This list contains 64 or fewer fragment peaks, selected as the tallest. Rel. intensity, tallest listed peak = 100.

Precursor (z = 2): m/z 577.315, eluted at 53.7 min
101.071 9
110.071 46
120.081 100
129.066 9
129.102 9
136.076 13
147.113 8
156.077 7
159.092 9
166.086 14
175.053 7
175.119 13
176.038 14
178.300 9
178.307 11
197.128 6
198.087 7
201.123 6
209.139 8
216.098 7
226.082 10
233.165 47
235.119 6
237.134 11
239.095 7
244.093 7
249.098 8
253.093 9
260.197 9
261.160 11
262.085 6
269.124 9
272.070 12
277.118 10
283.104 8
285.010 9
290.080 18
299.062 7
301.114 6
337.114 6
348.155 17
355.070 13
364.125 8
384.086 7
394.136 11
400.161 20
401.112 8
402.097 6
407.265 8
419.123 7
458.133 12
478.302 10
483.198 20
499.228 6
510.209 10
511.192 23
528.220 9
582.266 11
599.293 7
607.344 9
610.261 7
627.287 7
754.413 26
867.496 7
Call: AGGTLFEAFLK, high
Modified residues: none
Formula: C55H84N12O15
Calculated mass: 1152.6179 Da
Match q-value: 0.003
Observed mass: 1152.615 Da
Stretches of unproven order: A1-G2, G3-T4
Peaks accounted for: 101.071: a2 | 120.081: imm F | 129.066: b2 | 129.102: y1-H2O | 147.113: y1 | 198.087: GGT-H2O internal | 216.098: GGT internal | 260.197: y2 | 269.124: b4-H2O | 348.155: FEA internal | 407.265: y3 | 478.302: y4 | 607.344: y5 | 754.413: y6 | 867.496: y7

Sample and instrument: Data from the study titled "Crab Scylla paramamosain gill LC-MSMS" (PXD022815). Taxon: Scylla paramamosain. The digestion used trypsin. Tandem mass spectra were obtained on Orbitrap Fusion Lumos by means of HCD fragmentation.